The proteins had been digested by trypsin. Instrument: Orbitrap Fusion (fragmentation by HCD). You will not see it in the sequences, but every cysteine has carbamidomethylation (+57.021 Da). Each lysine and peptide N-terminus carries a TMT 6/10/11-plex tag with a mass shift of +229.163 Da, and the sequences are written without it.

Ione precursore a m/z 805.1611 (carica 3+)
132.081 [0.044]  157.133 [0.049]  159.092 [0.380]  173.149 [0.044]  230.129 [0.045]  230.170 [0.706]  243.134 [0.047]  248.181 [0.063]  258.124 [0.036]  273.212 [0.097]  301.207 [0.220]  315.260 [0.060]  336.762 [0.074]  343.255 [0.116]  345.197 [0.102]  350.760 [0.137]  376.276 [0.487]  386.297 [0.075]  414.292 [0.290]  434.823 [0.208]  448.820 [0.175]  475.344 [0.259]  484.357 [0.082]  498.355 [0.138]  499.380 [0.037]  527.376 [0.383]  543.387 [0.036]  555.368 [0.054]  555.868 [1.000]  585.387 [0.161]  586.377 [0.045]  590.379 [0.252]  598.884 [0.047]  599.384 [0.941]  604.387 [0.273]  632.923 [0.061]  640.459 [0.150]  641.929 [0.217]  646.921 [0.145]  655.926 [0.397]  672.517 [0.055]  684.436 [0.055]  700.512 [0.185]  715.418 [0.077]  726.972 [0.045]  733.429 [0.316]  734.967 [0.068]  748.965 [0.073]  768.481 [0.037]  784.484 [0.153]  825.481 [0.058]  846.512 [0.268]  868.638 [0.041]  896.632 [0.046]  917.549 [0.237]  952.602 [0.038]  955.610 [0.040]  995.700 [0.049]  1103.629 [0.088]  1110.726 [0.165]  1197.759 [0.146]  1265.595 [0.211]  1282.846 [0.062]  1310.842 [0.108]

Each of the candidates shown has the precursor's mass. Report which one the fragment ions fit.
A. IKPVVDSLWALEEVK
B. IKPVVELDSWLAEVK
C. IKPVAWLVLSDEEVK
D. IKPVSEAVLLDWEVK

A fits best. Per candidate, the matched b and y ions number 22 for A, 10 for B, 9 for C and 8 for D.

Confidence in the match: 0.99
Ion assignments: W immonium (159.09), int. WA-28 (230.13), intact tag (230.17), int. LE (243.13), int. WA (258.12), a1 (315.26), b1 (343.26), b2^2 (350.76), y1 (376.28), b4^2 (448.82), y2 (475.34), b5^2 (498.36), b6^2 (555.87), y3-18 (586.38), b7-18^2 (590.38), b7^2 (599.38), y3 (604.39), b8-18^2 (646.92), b8^2 (655.93), a2 (672.52), b2 (700.51), y4-18 (715.42), y4 (733.43), b9^2 (748.97), b10^2 (784.48), y5 (846.51), a4 (868.64), b4 (896.63), y6 (917.55), b5 (995.70), y7 (1103.63), b6 (1110.73), b7 (1197.76), a8 (1282.85), b8 (1310.84)